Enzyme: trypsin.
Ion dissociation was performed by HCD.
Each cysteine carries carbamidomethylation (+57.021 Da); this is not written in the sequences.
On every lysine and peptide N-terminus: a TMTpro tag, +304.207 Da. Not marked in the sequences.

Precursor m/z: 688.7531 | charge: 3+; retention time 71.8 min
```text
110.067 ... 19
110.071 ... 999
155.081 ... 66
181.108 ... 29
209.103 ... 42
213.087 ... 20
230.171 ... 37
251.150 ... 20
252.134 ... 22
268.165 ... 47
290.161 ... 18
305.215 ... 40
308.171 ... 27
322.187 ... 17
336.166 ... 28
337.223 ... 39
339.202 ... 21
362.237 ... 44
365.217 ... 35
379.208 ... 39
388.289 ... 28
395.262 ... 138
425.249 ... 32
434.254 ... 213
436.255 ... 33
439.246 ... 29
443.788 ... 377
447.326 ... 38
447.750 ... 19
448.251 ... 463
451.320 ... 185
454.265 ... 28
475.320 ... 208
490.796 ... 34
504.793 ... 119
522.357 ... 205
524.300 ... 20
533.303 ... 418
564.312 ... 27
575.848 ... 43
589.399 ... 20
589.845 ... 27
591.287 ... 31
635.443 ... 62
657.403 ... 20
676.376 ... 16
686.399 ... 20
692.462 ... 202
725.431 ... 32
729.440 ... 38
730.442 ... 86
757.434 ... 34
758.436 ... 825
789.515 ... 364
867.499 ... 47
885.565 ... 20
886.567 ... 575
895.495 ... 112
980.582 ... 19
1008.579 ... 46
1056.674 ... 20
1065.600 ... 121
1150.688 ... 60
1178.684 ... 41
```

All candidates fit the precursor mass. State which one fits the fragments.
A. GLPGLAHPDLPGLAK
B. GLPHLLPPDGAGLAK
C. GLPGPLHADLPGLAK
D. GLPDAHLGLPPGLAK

Select D (GLPDAHLGLPPGLAK). Matching the b and y ions to the spectrum gives 8 for A, 6 for B, 8 for C and 20 for D.

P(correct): 99%
Ion assignments: 451.320: y1, 522.357: y2, 635.443: y3, 692.462: y4, 789.515: y5, 395.262: y5++, 886.567: y6, 443.788: y6++, 1056.674: y8, 362.237: b1, 475.320: b2, 758.436: b5, 895.495: b6, 448.251: b6++, 1008.579: b7, 504.793: b7++, 1065.600: b8, 533.303: b8++, 1178.684: b9, 589.845: b9++, 439.246: b6-H2O++, 524.300: b8-H2O++, 447.326: a2, 730.442: a5, 867.499: a6, 980.582: a7, 1150.688: a9, 155.081: internal PG, 181.108: internal AH-CO, 209.103: internal AH, 213.087: internal PD, 251.150: internal HL, 252.134: internal PPG, 268.165: internal GLP, 308.171: internal HLG, 322.187: internal AHL, 339.202: internal PGLA, 365.217: internal GLPP, 379.208: internal AHLG, 436.255: internal PPGLA, 591.287: internal PDAHLG, 110.071: imm. H, 305.215: tag ion